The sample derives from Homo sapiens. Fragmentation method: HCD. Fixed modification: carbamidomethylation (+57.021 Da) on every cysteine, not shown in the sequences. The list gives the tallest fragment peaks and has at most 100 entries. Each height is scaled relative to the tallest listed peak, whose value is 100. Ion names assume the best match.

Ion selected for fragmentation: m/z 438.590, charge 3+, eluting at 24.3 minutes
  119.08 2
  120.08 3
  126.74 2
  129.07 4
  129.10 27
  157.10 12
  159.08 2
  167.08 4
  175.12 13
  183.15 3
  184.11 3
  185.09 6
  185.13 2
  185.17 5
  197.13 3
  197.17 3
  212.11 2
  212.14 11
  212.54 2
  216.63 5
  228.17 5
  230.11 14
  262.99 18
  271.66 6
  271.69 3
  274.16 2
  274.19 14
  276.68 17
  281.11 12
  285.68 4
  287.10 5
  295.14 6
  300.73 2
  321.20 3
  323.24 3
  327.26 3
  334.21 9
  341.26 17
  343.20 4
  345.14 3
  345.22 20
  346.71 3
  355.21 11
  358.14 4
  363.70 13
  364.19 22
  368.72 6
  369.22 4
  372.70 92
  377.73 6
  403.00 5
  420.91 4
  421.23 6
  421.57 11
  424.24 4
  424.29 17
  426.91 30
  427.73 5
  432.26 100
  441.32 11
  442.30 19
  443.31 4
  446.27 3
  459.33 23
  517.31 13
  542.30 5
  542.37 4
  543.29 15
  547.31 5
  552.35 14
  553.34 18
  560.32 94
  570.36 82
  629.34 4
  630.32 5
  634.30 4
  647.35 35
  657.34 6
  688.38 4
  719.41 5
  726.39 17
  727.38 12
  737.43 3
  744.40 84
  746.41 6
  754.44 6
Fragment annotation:
157.10  PS-CO internal
159.08  SA internal
167.08  PS-H2O internal
175.12  y1
185.09  PS internal
216.63  y4++
228.17  b2
230.11  TQ internal
271.66  y5-H2O++
274.19  y2
276.68  b5-H2O++
285.68  b5++
323.24  b3-H2O
334.21  b6++
341.26  b3
343.20  LTQ internal
345.22  y3
363.70  y7-H2O++
364.19  y7-NH3++
368.72  b7-H2O++
372.70  y7++
377.73  b7++
424.29  b4-H2O
427.73  y8-H2O++
432.26  y4
442.30  b4
543.29  y5-NH3
552.35  b5-H2O
553.34  b5-NH3
560.32  y5
570.36  b5
629.34  y6-H2O
630.32  y6-NH3
647.35  y6
726.39  y7-H2O
727.38  y7-NH3
744.40  y7
Candidate: KVLTQPSQSAVR - 99%
Explained intensity: 72%
Bonds covered: 10 of 11
Measured neutral mass: 1312.748 Da